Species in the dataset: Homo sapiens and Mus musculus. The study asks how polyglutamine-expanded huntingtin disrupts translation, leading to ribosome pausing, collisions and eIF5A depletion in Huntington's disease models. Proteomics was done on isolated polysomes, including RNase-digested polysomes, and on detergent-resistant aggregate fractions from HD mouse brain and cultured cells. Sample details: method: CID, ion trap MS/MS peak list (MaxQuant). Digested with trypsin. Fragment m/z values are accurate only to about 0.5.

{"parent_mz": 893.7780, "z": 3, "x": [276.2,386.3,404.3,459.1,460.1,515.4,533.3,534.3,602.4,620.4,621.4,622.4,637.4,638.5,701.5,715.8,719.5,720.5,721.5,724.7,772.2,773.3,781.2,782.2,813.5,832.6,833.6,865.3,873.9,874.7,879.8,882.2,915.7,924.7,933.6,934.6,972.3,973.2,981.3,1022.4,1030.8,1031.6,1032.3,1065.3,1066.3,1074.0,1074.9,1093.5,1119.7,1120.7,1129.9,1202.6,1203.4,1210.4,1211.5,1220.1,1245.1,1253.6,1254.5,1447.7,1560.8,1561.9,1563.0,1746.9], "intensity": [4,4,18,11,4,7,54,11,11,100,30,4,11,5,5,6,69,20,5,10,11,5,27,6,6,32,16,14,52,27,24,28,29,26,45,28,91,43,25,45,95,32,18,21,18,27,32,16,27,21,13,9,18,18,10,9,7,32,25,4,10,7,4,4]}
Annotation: y(2) +TR (276.2), y(3) +Q (404.3), y(4) +E (533.3), y(5) +S (620.4), y(6) +V (719.5), y(7) +L (832.6), y(8) +T (933.6), y(9) +W (1119.7), y(17)++ (1022.4), y(20)+++ +SFC(+57.02) (813.5), b(5) (637.4), b(12) (1447.7), b(12)++ (724.7), b(13) +L (1560.8), b(13)++ (781.2), b(14) +W (1746.9), b(15)++ +T (924.7), b(16)++ +L (981.3), b(17)++ +V (1030.8), b(18)++ +S (1074.0), b(20)++ +EQ (1202.6), b(21)++ +T (1253.6), y(3)-H2O (386.3), y(4)-H2O (515.4), y(5)-H2O (602.4), y(6)-H2O (701.5), y(20)-H2O++ (1210.4), b(13)-H2O++ (772.2), b(16)-H2O++ (972.3), b(18)-H2O++ (1065.3), b(19)-H2O++ (1129.9), y(14)++ or b(14)++ (873.9), b(15)-H2O++ or y(8)-H2O (915.7), y(4) isotope (534.3), y(5) isotope (621.4), b(5) isotope (638.5), y(6) isotope (720.5), y(7) isotope (833.6), y(9) isotope (1120.7), b(13) isotope (1561.9)
Hits: {"NQSFC(+57.02)PTVNLDK(+43.01)LWTLVSEQTR": "85%"}
Chemical formula: C116H183N33O38S; Theoretical neutral mass: 2678.3123 Da; Mass error: -0.0 ppm; Matched intensity: 73%; Backbone bonds with an ion: 12 of 21; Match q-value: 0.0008; Precursor neutral mass: 2678.312 Da